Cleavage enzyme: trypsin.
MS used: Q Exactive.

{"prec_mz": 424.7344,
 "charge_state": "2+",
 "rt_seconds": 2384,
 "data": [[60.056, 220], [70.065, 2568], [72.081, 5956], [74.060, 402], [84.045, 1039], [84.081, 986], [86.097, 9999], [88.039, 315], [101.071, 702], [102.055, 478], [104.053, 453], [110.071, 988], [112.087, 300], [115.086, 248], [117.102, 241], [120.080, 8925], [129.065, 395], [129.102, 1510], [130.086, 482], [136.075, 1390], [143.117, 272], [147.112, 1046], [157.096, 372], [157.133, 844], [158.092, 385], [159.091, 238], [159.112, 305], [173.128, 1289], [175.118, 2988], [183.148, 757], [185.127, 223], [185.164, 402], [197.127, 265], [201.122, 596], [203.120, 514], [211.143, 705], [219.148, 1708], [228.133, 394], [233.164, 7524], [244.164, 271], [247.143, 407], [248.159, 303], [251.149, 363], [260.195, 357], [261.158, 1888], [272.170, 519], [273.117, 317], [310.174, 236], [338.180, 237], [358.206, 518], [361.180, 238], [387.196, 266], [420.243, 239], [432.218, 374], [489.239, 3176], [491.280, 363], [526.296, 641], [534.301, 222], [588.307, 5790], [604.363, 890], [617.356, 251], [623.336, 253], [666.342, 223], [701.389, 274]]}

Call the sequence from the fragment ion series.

From precursor m/z 424.7344 and charge 2+, the neutral mass comes to 847.454 Da.

Here is the y series, read from the C-terminus and starting from water plus a proton (19.018):
y1 175.118: +156.100 = R
y(n) 361.180: +186.062 = a gap consistent with W, or A + D, or E + G
y(n) 432.218: +71.038 = A
y(n) 489.239: +57.021 = G
y(n) 588.307: +99.068 = V
y(n) 701.389: +113.082 = L/I
From the last y ion to the whole peptide (MH+): 147.07 = F

The steps fix FLVGA{186.062}R, where a mass stands for residues that they leave open. Read L as L or I.

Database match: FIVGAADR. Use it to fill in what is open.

- AD: calculated 186.064, observed 186.062
Its calculated mass is 847.455 Da, and the precursor gives 847.454.

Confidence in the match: 99%
Matched peaks: immonium V (72.081) | immonium L/I (86.097) | immonium D (88.039) | GA-CO internal (101.071) | immonium R-NH3 (112.087) | immonium F (120.080) | GA internal (129.065) | VG-CO internal (129.102) | VG internal (157.096) | y1-NH3 (158.092) | y1 (175.118) | VGA internal (228.133) | a2 (233.164) | b2 (261.158) | y2-NH3 (273.117) | y3 (361.180) | y4 (432.218) | y5 (489.239) | y6 (588.307) | y7 (701.389)